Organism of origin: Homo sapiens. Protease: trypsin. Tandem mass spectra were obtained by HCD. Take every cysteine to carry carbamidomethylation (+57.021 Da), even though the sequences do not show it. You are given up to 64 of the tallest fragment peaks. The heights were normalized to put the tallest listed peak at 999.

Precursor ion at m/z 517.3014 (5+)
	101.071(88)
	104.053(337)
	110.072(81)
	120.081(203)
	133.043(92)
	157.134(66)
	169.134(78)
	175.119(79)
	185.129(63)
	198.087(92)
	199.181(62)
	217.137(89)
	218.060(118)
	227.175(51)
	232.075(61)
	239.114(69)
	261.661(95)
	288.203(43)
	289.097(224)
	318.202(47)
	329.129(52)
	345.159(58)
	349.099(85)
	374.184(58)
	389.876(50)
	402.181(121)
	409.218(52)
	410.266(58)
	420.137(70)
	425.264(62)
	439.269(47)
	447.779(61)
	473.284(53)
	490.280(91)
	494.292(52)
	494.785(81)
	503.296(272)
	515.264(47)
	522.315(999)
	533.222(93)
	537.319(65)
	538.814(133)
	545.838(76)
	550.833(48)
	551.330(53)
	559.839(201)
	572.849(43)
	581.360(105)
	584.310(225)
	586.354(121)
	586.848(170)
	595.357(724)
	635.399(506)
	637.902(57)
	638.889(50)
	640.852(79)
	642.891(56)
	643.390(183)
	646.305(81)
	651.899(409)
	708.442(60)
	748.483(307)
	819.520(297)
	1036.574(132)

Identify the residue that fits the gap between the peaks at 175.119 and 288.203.
The distance between the peaks is 113.084, which fits the residue mass of leucine or isoleucine (L/I), 113.084.

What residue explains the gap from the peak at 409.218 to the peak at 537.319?
Gap: 128.101 | Match: lysine (K) | Residue mass: 128.095

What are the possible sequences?
HTGIKIVQQIAILMGCAILPHLR
Confidence in the match: 99%

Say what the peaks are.
522.315: y(4)
595.357: b(11)(2+)
635.399: y(5)
651.899: b(12)(2+)
104.053: imm(M)
748.483: y(6)
819.520: y(7)
503.296: b(9)(2+)
584.310: y(10)(2+)
289.097: int(GCA)
559.839: b(10)(2+)
643.390: b(12)-17(2+)
586.848: b(11)-17(2+)
1036.574: y(9)
586.354: b(11)-18(2+)
402.181: int(GCAI)
218.060: int(GC)
261.661: y(4)(2+)
133.043: imm(C(cam))
490.280: y(8)(2+)
101.071: imm(Q)
349.099: int(MGC)
494.785: b(9)-17(2+)
110.072: imm(H)
175.119: y(1)
640.852: y(11)(2+)
420.137: int(MGCA)
239.114: b(2)
157.134: int(IA-28)
537.319: b(5)
185.129: int(IA)
425.264: y(3)
199.181: int(IL-28)
232.075: int(CA)
708.442: b(13)(2+)
345.159: int(CAI)
410.266: y(7)(2+)
642.891: b(12)-18(2+)
551.330: b(10)-17(2+)
494.292: b(9)-18(2+)
409.218: b(4)
227.175: int(IL)
389.876: y(10)(3+)
550.833: b(10)-18(2+)
439.269: b(8)(2+)
318.202: y(5)(2+)
288.203: y(2)

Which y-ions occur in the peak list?
y1, y2, y3, y4, y5, y6, y7, y8, y9, y10 and y11.

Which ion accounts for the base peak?
The peak at m/z 522.315 comes from y(4), that is, the last 4 residues (PHLR), charge 1+.

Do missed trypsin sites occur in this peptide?
1: after K5.